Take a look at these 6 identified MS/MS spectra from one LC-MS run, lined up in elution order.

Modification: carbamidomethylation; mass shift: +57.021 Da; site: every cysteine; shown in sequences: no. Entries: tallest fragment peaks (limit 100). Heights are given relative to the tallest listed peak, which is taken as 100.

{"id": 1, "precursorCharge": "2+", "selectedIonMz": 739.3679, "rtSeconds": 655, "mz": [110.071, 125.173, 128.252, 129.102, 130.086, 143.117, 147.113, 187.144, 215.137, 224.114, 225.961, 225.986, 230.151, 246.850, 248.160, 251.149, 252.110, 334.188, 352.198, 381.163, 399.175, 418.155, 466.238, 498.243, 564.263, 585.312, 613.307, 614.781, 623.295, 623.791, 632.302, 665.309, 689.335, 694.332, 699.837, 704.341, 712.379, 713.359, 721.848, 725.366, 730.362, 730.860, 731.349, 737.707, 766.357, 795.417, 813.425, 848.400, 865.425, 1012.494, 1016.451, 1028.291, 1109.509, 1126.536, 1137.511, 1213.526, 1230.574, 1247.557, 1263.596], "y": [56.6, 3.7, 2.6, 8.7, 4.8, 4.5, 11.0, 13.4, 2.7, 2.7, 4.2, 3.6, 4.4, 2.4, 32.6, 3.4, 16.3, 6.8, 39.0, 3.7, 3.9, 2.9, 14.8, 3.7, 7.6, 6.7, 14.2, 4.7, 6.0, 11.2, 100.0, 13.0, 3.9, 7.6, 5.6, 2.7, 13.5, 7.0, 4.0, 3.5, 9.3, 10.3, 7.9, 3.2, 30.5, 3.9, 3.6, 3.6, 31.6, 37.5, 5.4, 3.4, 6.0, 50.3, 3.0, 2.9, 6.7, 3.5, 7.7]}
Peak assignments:
ion	m/z
y1	147.11
y2	248.16
y5	564.26
y6	665.31
y7	766.36
y8	865.43
y9	1012.49
y10	1126.54
y11	1263.60
y11^2+	632.30
b2	215.14
b3	352.20
b4	466.24
b5	613.31
b6	712.38
b7	813.43
b11	1230.57
y1-H2O	129.10
y1-NH3	130.09
y2-H2O	230.15
y8-NH3	848.40
y10-NH3	1109.51
y11-H2O^2+	623.30
y11-NH3^2+	623.79
b3-H2O	334.19
b7-H2O	795.42
a2	187.14
a5	585.31
prec-H2O^2+	730.36
prec-NH3^2+	730.86
internal HN-CO	224.11
internal LH	251.15
internal HN	252.11
internal HNF	399.18
internal TSND	418.16
internal HNFV	498.24
imm(H)	110.07
Candidate sequences:
- TLHNFVTTSNDTK	very high, 99%
Matched intensity: 87%; Residues whose order the peaks leave open: T1-L2, S9-D11

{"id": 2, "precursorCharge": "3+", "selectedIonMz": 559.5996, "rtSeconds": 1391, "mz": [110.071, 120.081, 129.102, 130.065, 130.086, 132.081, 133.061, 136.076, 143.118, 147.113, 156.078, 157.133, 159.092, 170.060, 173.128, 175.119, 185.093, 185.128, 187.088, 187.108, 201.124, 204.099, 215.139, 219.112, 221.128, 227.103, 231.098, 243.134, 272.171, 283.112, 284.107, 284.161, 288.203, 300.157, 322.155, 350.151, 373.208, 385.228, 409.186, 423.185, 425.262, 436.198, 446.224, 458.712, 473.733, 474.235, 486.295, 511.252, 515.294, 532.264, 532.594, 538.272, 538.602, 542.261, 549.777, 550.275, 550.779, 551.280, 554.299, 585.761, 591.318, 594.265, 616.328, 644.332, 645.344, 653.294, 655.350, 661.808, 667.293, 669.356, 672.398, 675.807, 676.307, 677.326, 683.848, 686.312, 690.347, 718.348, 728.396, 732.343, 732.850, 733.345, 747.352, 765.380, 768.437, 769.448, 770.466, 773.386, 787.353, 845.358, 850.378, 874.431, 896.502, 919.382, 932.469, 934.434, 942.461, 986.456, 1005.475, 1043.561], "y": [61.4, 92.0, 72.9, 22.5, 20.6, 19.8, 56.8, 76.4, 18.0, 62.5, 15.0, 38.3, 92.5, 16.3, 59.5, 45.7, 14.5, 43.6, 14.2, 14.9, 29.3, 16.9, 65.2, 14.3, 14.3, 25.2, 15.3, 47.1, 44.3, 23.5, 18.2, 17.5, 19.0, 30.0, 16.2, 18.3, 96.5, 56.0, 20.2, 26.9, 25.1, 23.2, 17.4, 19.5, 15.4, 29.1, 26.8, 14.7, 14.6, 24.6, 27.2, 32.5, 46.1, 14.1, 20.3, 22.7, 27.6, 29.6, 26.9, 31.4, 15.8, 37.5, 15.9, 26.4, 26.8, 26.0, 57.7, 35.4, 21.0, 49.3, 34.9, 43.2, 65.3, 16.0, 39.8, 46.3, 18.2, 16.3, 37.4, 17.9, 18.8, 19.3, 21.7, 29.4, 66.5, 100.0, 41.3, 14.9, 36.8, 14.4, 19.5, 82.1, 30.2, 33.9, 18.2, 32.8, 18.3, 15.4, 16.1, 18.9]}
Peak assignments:
ion	m/z
y1	175.12
y2	288.20
y3	425.26
y4	554.30
y5	655.35
y6	768.44
y7	896.50
y8	1043.56
y11^2+	683.85
y12^2+	765.38
b7-CH4SO	845.36
a2	283.11
imm(H)	110.07
imm(F)	120.08
imm(Y)	136.08
Candidate sequences:
- M[+15.9949]YADHFQLTEHIR	very high, 99%
Matched intensity: 19%; Residues whose order the peaks leave open: A3-H5
Apparently also in the isolation window: WDSQKPHNHGYIPSVLPEK, charge 4, m/z 558.78; its peaks: y1 147.11, y3 373.21, y4 486.30, y6 672.40, y7 769.45

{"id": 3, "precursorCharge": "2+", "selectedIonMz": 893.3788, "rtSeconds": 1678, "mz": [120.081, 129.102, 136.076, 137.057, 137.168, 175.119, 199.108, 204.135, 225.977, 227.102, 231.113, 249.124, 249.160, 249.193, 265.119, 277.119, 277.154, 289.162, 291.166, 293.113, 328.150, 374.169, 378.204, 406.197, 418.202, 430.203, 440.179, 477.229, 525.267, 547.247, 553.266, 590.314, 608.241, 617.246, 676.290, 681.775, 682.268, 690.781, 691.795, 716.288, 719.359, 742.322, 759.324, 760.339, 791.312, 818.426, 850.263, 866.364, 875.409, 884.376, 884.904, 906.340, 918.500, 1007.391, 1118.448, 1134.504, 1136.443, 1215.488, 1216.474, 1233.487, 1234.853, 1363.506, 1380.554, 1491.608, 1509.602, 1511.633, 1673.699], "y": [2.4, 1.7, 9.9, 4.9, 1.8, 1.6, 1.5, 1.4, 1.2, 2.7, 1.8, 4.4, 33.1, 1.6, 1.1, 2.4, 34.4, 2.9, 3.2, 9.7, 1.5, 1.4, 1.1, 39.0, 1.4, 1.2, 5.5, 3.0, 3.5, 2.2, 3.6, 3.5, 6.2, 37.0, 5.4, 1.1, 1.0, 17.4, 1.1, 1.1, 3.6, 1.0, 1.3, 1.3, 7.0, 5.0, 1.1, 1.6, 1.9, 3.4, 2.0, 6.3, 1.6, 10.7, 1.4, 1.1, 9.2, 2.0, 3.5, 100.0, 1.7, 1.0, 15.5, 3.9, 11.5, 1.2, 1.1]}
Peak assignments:
ion	m/z
y1	175.12
y2	289.16
y3	418.20
y4	547.25
y5	676.29
y6	791.31
y7	906.34
y8	1007.39
y9	1136.44
y10	1233.49
y10^2+	617.25
y11	1380.55
y11^2+	690.78
y12	1509.60
b2	277.15
b3	406.20
b4	553.27
y10-H2O^2+	608.24
y11-H2O^2+	681.78
y11-NH3^2+	682.27
a2	249.16
a3	378.20
a4	525.27
prec-H2O^2+	884.38
internal PE-CO	199.11
internal PE	227.10
internal EF-CO	249.12
internal YE-CO	265.12
internal EF	277.12
internal YE	293.11
internal PET	328.15
internal EFP	374.17
internal YEF	440.18
imm(F)	120.08
imm(Y)	136.08
Candidate sequences:
- IYEFPETDDEEENR	very high, 99%
Matched intensity: 86%; Residues whose order the peaks leave open: I1-Y2

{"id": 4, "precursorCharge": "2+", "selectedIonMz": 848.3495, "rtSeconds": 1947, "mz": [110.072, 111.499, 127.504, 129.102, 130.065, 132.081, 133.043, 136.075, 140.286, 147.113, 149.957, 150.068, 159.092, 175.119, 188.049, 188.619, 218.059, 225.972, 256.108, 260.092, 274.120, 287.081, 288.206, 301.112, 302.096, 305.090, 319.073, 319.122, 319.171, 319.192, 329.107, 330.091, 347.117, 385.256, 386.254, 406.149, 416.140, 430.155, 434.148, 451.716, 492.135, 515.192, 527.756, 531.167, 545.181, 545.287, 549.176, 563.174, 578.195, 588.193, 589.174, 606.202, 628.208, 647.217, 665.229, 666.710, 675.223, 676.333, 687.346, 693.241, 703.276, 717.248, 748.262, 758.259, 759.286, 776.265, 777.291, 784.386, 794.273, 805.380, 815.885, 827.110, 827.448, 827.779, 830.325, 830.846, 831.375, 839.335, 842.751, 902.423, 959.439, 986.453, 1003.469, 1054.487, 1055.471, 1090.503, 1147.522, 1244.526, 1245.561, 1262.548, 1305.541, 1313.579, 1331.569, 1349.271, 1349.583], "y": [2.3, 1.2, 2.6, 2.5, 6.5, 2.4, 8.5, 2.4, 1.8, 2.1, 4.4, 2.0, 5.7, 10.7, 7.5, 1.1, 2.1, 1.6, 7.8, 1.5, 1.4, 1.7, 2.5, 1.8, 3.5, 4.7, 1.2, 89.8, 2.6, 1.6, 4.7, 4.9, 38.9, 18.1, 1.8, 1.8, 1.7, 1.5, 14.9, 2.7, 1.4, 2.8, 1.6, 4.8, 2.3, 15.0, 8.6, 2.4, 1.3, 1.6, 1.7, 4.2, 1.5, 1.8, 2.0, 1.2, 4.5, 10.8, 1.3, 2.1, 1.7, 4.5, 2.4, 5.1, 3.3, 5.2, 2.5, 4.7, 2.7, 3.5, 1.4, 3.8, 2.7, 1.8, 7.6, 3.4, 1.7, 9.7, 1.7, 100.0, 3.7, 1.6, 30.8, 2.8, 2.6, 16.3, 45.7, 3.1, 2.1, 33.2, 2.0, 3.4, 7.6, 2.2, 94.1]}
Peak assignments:
ion	m/z
y1	175.12
y2	288.21
y3	385.26
y4	545.29
y5	676.33
y7	902.42
y7^2+	451.72
y8	1003.47
y9	1090.50
y10	1147.52
y11	1262.55
y12	1349.58
b2	347.12
b3	434.15
b4	549.18
b5	606.20
b7	794.27
y8-NH3	986.45
y12-H2O	1331.57
b2-H2O	329.11
b3-H2O	416.14
b4-H2O	531.17
b5-H2O	588.19
b6-H2O	675.22
b7-H2O	776.27
a1	133.04
a2	319.12
internal WS-H2O	256.11
internal WS	274.12
imm(W)	159.09
Candidate sequences:
- CWSDGSTPEMCPIR	very high, 99%
Matched intensity: 77%; Residues whose order the peaks leave open: C1-W2, P8-E9

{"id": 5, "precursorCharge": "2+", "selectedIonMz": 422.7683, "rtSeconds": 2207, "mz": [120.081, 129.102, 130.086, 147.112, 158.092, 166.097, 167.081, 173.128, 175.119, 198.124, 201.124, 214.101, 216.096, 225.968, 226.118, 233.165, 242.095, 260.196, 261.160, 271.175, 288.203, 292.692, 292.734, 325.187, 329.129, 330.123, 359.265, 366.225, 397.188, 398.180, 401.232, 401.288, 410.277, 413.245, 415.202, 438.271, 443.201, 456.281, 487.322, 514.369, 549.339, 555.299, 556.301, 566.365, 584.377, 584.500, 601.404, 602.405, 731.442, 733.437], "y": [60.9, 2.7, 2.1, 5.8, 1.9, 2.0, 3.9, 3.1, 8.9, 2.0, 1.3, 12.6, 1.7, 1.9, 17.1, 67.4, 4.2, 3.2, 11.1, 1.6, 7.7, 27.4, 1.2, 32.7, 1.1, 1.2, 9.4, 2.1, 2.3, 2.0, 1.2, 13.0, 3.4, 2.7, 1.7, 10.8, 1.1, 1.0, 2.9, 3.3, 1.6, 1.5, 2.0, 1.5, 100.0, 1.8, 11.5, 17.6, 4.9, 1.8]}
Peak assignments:
ion	m/z
y1	147.11
y2	260.20
y3	359.27
y4	487.32
y5	584.38
y5^2+	292.69
y6	731.44
y6^2+	366.23
b2	261.16
y1-H2O	129.10
y1-NH3	130.09
a2	233.17
internal PQ-CO	198.12
internal PQ	226.12
internal PQV	325.19
internal PQVI	438.27
imm(F)	120.08
Candidate sequences:
- LFPQVIK	very high, 99%
Matched intensity: 74%; Residues whose order the peaks leave open: none

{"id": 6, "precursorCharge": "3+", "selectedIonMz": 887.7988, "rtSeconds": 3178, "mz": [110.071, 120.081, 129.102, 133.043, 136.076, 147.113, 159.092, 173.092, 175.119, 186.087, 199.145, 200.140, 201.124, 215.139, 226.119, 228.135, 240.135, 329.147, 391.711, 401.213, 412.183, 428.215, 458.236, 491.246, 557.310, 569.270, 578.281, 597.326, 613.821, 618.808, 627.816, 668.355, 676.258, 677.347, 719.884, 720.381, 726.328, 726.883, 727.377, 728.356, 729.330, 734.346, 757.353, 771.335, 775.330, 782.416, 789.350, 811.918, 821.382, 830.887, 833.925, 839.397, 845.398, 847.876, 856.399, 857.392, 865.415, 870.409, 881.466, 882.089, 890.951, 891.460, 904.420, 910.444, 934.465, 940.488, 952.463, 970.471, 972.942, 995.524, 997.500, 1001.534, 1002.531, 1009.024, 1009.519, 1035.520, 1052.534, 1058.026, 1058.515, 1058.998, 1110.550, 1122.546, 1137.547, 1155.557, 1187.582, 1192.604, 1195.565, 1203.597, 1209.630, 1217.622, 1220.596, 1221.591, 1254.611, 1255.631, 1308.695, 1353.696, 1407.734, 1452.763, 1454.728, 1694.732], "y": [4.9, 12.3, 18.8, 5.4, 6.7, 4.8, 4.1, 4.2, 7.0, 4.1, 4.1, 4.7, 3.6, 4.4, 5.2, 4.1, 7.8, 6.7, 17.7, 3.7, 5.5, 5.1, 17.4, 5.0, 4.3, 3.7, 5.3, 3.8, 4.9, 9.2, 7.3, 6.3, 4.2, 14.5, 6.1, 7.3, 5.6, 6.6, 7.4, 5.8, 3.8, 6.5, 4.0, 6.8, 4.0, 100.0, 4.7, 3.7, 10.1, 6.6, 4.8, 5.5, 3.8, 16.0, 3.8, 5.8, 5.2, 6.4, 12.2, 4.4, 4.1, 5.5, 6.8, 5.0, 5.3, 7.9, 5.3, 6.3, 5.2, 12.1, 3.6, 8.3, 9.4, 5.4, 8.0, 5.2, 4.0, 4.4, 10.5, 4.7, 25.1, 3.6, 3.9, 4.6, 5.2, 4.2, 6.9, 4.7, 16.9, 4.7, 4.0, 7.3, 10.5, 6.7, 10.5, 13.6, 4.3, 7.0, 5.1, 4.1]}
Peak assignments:
ion	m/z
y1	175.12
y3	401.21
y4	458.24
y5	557.31
y7	782.42
y7^2+	391.71
y9	995.52
y10	1110.55
y11	1209.63
y12	1308.70
y19^2+	997.50
b5	597.33
b6	668.36
b11	1155.56
b11^2+	578.28
b12	1254.61
b12^2+	627.82
b13	1353.70
b13^2+	677.35
b14	1452.76
b14^2+	726.88
b16^2+	833.93
b17^2+	890.95
b18^2+	940.49
y11-NH3	1192.60
b2-H2O	240.14
b11-H2O	1137.55
b11-H2O^2+	569.27
b12-H2O^2+	618.81
internal VV	199.15
internal QV-CO	200.14
internal PQ	226.12
internal QV	228.14
internal VDN	329.15
internal VVDN	428.22
b17^2+ isotope	891.46
Candidate sequences:
- EKPLEADGIDSVVVVDNVPQVGPER	high, 95%
Matched intensity: 49%; Source protein: Eukaryotic translation initiation factor 3 subunit B (EIF3B, A0A8D3CIM3); Residues whose order the peaks leave open: E1-E5, D7-S11, P19-Q20, P23-E24
Apparently also in the isolation window: TACLPDAQLPDGTECTISGWGATDK, charge 3, m/z 888.74; its peaks: y1 147.11, b2 173.09, y5 491.25, y7 734.35, y8 821.38, y9 934.47, b9 970.47, y16 1694.73

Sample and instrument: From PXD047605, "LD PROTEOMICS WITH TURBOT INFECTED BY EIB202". The sample comes from Scophthalmus maximus. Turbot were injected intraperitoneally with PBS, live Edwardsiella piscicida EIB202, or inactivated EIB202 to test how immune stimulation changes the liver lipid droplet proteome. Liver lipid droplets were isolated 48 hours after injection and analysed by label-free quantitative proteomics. Experimental condition: material: liver lipid droplets; time: 48 hours post-injection; treatment: PBS injection (control). Digested with trypsin. Mass spectrometer Q Exactive HF, fragmentation HCD.